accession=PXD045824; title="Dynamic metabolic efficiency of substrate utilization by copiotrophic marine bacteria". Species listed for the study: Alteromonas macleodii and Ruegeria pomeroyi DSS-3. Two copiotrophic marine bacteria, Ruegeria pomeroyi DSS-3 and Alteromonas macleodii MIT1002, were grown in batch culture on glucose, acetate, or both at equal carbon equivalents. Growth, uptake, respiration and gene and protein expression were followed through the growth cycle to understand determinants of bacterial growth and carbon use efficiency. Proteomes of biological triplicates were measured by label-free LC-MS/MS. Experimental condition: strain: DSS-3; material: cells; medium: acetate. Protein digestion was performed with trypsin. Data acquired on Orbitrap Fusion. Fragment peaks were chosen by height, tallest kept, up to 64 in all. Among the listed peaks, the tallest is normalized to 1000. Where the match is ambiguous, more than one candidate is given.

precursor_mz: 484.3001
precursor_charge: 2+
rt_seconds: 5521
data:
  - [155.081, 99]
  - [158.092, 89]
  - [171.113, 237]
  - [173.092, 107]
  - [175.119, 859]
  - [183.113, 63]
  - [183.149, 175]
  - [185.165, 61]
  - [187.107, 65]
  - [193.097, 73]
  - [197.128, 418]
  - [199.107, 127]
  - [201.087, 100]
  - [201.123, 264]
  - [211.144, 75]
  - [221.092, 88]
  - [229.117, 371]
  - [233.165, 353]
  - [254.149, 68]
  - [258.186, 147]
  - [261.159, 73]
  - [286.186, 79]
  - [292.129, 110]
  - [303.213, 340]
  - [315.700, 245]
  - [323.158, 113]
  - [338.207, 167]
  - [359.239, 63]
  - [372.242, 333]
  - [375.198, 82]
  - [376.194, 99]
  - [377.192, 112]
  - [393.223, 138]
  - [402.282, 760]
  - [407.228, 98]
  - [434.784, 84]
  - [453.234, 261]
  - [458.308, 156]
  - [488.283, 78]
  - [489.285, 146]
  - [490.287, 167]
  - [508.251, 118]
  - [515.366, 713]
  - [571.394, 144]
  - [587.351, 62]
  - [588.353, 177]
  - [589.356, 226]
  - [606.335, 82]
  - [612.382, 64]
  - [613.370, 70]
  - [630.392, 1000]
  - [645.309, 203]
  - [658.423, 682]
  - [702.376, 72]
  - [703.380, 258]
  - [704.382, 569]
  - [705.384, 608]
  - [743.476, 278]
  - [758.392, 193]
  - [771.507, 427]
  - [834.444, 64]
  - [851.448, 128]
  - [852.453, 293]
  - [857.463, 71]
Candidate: (pyro)-QILDIVKR
Confidence in the match: low
Next best: (pyro)-QIIDIVKR - low
The I/L forms fit the peaks equally well.
Ion assignments under the best match: 158.092 (y1-NH3); 175.119 (y1); 197.128 (a2); 201.123 (internal-LD-CO); 229.117 (internal-LD); 258.186 (y4 2+); 286.186 (y2-NH3); 303.213 (y2); 315.700 (y5 2+); 338.207 (b3); 372.242 (y6 2+); 402.282 (y3); 453.234 (b4); 515.366 (y4); 612.382 (y5-H2O); 613.370 (y5-NH3); 630.392 (y5); 743.476 (y6)